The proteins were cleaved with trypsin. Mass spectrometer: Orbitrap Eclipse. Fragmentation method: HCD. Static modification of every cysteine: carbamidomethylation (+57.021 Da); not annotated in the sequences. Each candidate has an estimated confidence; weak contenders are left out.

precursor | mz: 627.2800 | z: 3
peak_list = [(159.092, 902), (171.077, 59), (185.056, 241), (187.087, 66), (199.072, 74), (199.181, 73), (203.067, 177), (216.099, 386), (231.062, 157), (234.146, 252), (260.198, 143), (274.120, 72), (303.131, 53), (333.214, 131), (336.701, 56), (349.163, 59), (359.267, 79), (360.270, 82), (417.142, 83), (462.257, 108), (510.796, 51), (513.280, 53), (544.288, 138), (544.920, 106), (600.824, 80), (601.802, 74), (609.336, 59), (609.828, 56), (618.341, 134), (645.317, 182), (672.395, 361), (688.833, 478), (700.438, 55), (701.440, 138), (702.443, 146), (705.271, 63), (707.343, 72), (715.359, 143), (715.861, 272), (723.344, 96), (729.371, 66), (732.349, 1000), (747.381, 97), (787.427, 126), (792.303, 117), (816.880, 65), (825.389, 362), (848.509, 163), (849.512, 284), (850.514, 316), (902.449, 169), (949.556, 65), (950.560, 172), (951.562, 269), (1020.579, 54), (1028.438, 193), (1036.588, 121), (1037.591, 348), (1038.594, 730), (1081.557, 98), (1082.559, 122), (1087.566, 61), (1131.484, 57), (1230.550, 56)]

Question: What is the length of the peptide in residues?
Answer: 17 residues.

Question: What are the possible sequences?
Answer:
1) DDWSSSDGKDDPIEVSK | 0.99

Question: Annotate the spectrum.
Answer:
234.146  y2
333.214  y3
462.257  y4
672.395  y6
336.701  y6 2+
787.427  y7
902.449  y8
1087.566  y10
544.288  y10 2+
601.802  y11 2+
645.317  y12 2+
688.833  y13 2+
732.349  y14 2+
825.389  y15 2+
231.062  b2
417.142  b3
723.344  y14-H2O 2+
816.880  y15-NH3 2+
203.067  a2
274.120  int(WS)
159.092  imm. W

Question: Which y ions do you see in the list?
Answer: y2, y3, y4, y6, y7, y8, y10, y11, y12, y13, y14 and y15.

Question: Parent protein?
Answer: Nuclear pore complex protein Nup133 (Nup133, A0A9J7JJ41), residues 1080 to 1096; the same sequence is also encoded elsewhere (other genes: 1).